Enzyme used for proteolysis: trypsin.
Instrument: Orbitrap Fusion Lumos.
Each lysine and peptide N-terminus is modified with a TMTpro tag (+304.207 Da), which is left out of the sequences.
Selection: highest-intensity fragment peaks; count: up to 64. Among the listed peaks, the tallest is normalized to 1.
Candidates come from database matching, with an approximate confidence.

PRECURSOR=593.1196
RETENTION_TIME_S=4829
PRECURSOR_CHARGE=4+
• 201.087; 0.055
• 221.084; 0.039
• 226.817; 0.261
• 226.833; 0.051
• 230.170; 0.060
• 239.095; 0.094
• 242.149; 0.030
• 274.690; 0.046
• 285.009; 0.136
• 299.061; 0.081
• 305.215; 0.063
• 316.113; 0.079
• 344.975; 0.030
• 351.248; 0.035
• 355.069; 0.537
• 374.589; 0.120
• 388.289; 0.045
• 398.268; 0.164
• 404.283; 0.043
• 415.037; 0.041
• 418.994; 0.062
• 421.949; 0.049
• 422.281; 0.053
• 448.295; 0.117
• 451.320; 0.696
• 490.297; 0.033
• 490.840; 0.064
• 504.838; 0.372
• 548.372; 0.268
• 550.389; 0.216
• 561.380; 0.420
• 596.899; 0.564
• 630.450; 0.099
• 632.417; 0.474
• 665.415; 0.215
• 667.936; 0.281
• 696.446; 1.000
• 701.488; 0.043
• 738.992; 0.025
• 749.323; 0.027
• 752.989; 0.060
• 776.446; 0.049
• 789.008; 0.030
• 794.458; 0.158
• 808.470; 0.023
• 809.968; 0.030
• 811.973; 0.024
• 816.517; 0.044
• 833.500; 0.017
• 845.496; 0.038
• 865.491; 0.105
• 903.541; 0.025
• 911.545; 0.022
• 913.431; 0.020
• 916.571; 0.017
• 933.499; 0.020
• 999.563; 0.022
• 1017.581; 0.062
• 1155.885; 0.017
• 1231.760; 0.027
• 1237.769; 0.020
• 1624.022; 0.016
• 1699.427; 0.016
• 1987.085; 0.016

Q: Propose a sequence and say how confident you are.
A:
1. SKAILAAAGIAEDVK	99%

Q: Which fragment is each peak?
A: 451.320 = y1, 550.389 = y2, 665.415 = y3, 794.458 = y4, 865.491 = y5, 448.295 = b3^2+, 504.838 = b4^2+, 561.380 = b5^2+, 596.899 = b6^2+, 632.417 = b7^2+, 667.936 = b8^2+, 696.446 = b9^2+, 752.989 = b10^2+, 776.446 = y4-H2O, 1017.581 = y7-H2O, 201.087 = internal AE, 242.149 = internal AGI, 316.113 = internal AED, 305.215 = tag ion

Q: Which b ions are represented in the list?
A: b3, b4, b5, b6, b7, b8, b9 and b10.

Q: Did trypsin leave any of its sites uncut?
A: Yes, 1: after K2.